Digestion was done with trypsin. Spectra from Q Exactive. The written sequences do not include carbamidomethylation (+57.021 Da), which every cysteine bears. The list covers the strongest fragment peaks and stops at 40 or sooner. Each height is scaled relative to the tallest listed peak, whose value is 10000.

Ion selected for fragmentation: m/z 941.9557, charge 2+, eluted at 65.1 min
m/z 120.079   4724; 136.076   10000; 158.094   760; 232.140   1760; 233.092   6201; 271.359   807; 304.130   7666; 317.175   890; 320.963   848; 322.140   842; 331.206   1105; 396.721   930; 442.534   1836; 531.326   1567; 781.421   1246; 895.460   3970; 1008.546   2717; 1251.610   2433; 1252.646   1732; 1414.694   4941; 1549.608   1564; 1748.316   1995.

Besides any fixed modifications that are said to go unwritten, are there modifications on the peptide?
None.

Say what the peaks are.
Imm-Y 136.076
b3-H2O 304.130
b2-H2O 233.092
y12 1414.694
Imm-F 120.079
y8 895.460
y9 1008.546
y11 1251.610
y2 232.140
y5 531.326
y7 781.421
y3 331.206
b3 322.140
y1-NH3 158.094

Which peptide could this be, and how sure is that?
YSAFYNELNSYSLVGR
Chance of being right: 99%
Other possibilities: nothing close

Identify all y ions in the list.
y2, y3, y5, y7, y8, y9, y11 and y12.